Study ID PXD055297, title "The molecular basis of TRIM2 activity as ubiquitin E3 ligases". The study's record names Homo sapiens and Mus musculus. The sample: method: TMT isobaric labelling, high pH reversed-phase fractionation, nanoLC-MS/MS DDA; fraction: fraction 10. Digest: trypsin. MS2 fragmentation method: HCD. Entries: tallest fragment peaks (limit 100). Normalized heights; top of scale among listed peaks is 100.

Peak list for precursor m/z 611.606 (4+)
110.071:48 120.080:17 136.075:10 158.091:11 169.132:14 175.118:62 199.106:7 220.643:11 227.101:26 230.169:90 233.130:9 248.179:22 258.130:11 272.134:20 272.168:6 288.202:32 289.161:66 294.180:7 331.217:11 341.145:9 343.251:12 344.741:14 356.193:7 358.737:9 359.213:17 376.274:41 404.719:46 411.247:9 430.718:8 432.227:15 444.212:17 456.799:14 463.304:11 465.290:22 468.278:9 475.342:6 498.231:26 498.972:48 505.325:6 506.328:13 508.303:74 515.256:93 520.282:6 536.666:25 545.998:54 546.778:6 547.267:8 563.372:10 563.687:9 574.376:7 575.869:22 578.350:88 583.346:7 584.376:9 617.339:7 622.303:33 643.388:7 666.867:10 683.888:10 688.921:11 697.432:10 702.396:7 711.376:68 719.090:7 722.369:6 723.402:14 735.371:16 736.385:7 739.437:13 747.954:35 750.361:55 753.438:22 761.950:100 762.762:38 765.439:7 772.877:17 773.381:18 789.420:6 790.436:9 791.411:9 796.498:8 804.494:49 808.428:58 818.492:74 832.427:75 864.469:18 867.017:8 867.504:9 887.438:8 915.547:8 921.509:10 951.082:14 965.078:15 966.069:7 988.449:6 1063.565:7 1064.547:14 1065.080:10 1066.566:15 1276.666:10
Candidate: [+229.1629]-EK[+229.1629]PVVRPEEIPPVPENR (secure, 99%)
PTMs: a TMT 6/10/11-plex tag on the N-terminus and a TMT 6/10/11-plex tag on K2 | Chemical formula: C104[13C]8H185N27[15N]2O31 | Calculated monoisotopic mass: 2442.4000 Da | Share of listed intensity explained: 56% | Bond coverage: 13 of 16 | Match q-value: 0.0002 | Measured neutral mass: 2442.395 Da
What each peak is: 761.950 (b9²⁺); 515.256 (y4); 230.169 (intact tag); 578.350 (b11³⁺); 508.303 (b9³⁺); 818.492 (b10²⁺); 711.376 (y6); 289.161 (y2); 175.118 (y1); 808.428 (y7); 545.998 (b10³⁺); 404.719 (y7²⁺); 498.231 (y4-NH3); 227.101 (int. PE); 465.290 (b8³⁺); 753.438 (b9-NH3²⁺); 575.869 (b6-NH3²⁺); 272.134 (y2-NH3); 864.469 (y15²⁺); 359.213 (b1); 965.078 (b13²⁺); 456.799 (b4²⁺); 506.328 (b5²⁺); 331.217 (a1); 258.130 (y4²⁺); 158.091 (y1-NH3); 688.921 (b8-NH3²⁺); 921.509 (y8); 697.432 (b8²⁺); 584.376 (b6²⁺); 791.411 (y7-NH3); 358.737 (b2²⁺); 341.145 (int. PEN); 867.017 (b11²⁺); 796.498 (b3-NH3); 915.547 (b12²⁺); 294.180 (int. PPV); 199.106 (int. PE-CO); 356.193 (y6²⁺); 719.090 (b15³⁺)
Further peaks fit a co-eluting peptide: [+229.1629]-YNDQHIPGSPFTAR/3 at m/z 611.31, with 622.303 (b3); 735.371 (y7); 750.361 (b4); 832.427 (y8)